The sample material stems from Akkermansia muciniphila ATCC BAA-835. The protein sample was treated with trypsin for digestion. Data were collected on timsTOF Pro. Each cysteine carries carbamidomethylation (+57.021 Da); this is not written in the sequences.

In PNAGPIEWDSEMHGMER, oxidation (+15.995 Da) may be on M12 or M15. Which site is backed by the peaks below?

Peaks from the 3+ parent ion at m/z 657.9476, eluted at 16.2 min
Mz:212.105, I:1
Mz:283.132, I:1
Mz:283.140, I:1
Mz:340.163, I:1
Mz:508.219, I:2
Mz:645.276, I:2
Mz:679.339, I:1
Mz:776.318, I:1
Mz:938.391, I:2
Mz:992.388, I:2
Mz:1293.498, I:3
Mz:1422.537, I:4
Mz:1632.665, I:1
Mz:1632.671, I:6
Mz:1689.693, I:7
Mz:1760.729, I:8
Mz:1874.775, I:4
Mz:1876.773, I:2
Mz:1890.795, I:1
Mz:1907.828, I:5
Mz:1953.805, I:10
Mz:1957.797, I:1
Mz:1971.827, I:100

Modification site M15, peptide PNAGPIEWDSEMHGM(+15.99)ER. ion(s): y4 at 508.219 and y5 at 645.276 | fits: M15 | does not fit: M12.

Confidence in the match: 0.99
Peak assignments: 508.219: y4 | 645.276: y5 | 776.318: y6 | 992.388: y8 | 1293.498: y10 | 1422.537: y11 | 1632.671: y13 | 1689.693: y14 | 1760.729: y15 | 1874.775: y16 | 212.105: b2 | 283.140: b3 | 340.163: b4 | 679.339: b7 | 1971.827: precursor